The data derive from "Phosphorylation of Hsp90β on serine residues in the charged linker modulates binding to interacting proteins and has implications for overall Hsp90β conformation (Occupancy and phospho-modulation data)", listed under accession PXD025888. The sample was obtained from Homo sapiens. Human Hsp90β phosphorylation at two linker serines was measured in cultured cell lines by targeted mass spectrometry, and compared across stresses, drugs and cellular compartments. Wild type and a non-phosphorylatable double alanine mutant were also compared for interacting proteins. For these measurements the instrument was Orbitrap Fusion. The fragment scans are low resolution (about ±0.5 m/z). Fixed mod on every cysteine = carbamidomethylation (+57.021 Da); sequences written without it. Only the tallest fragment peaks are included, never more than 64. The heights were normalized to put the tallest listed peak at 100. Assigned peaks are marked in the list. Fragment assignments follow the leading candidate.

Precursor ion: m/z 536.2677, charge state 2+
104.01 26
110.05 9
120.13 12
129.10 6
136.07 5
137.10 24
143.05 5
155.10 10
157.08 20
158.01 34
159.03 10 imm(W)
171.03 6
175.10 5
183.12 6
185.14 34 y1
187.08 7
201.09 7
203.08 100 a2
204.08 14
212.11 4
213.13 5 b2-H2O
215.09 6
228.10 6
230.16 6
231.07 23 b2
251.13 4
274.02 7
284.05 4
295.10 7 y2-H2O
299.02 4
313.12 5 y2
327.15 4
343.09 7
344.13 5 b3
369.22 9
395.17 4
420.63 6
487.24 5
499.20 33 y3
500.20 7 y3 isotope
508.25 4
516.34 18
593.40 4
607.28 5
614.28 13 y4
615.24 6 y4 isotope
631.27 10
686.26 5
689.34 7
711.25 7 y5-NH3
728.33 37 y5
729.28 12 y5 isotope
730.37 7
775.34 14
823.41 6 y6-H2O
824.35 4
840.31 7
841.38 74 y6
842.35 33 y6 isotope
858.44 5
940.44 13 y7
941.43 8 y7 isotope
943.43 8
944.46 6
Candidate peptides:
  MVLNDWQR[Label:13C(6)15N(4)] (99%)
Formula: C40[13C]6H72N10[15N]4O13S | Calculated mass: 1070.5207 Da | Share of listed intensity explained: 54% | From protein: Nucleolar GTP-binding protein 2 (GNL2, Q13823) | Protein positions: 446-453 | Measured neutral mass: 1070.521 Da